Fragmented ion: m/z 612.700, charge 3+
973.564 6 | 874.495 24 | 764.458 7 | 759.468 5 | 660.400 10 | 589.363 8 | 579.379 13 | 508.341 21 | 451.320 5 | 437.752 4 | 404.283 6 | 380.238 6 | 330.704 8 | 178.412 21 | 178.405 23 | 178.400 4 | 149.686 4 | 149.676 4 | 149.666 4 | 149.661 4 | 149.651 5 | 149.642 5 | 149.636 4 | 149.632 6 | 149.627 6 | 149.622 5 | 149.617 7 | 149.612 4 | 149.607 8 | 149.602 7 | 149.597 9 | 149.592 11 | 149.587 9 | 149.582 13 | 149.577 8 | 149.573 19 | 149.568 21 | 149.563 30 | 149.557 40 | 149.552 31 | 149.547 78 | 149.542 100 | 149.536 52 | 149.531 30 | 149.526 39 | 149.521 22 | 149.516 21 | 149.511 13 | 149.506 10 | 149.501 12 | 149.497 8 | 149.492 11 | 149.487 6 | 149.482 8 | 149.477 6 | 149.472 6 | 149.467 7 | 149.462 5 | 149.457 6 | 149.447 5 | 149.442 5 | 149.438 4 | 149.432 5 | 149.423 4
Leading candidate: [+304.2071]-VGQAVDVVGQAGK[+304.2071] (prob. 90%)
Chemical formula: C68[13C]14H140N18[15N]4O24; Bond coverage: 10 of 12; Order taken from the database: G2-Q3, G9-Q10
Assigned peaks: 404.283 (b1); 451.320 (y1); 508.341 (y2); 579.379 (y3); 589.363 (b3); 660.400 (b4); 759.468 (b5); 764.458 (y5); 874.495 (b6); 973.564 (b7)

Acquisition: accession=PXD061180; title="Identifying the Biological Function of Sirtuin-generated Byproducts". organism=Homo sapiens. Recorded for this sample: strain: HCT116; material: cell lysate; extract: soluble fraction after 48-58 °C heat gradient; multiplexed treatments: water control, O-acetyl-ADP-ribose, ADP-ribose, nicotinamide, NAD, AMP (1 mM each). Proteolysis: trypsin. Note that the data were acquired on Orbitrap Fusion Lumos with HCD fragmentation.